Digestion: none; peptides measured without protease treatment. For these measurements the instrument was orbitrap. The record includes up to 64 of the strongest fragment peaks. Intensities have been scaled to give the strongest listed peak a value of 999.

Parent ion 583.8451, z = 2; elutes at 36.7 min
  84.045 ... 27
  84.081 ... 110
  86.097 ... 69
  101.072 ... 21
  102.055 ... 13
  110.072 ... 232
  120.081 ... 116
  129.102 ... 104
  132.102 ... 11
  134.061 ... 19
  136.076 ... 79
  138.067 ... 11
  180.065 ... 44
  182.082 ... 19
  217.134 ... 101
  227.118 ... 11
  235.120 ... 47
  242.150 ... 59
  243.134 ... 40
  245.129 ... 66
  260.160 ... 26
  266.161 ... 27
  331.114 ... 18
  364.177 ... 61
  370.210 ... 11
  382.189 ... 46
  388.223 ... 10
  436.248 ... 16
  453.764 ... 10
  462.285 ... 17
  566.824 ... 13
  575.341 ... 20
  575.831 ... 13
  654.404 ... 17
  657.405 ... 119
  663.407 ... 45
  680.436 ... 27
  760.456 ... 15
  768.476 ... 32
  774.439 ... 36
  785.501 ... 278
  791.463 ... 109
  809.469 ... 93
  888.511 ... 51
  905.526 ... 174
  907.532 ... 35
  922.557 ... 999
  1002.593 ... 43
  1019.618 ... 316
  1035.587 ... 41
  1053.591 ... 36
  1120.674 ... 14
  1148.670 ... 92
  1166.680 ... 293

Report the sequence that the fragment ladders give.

Taking the precursor at m/z 583.8451 with its charge of 2+, we get a neutral mass of 1165.676 Da.

Series: y; read from: C-terminus; start: water plus a proton (19.018):
y1 132.102: +113.084 = L/I
y2 260.160: +128.058 = Q
y3 388.223: +128.063 = Q
y5 657.405: +269.182 = a gap that could be L/I + R
y6 785.501: +128.096 = K
y7 922.557: +137.056 = H
y8 1019.618: +97.061 = P
Step from the last y ion to MH+: 147.06 = F

b series (read from the N-terminus; start 1.007, a proton):
b2 245.129: +244.122 = a gap that could be F + P, or L/I + M
b3 382.189: +137.060 = H
b(n) 907.532: +525.343 = a gap of unknown composition
b(n) 1035.587: +128.055 = Q
Mass difference, last b ion to MH+ minus H2O: 113.09 = L/I

That gives FPHK[269.182 Da]QQL; these steps do not settle the rest. L is written for L/I.

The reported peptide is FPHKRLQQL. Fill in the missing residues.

269.182 = RL (calculated 269.185)
The whole peptide comes to 1165.672 Da, against 1165.676 measured.

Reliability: very high, 99%
Interpreted peaks:
* 84.05 = Imm-Q-17
* 84.08 = Imm-K-17
* 86.10 = Imm-L/I
* 101.07 = Imm-Q
* 110.07 = Imm-H
* 120.08 = Imm-F
* 132.10 = y1
* 217.13 = a2
* 227.12 = b2-18
* 235.12 = internal-PH
* 242.15 = y2-18
* 243.13 = y2-17
* 245.13 = b2
* 260.16 = y2
* 266.16 = internal-HK
* 364.18 = b3-18
* 370.21 = y3-18
* 382.19 = b3
* 388.22 = y3
* 657.41 = y5
* 760.46 = internal-PHKRLQ
* 768.48 = y6-17
* 785.50 = y6
* 905.53 = y7-17
* 907.53 = b7
* 922.56 = y7
* 1002.59 = y8-17
* 1019.62 = y8
* 1035.59 = b8
* 1166.68 = p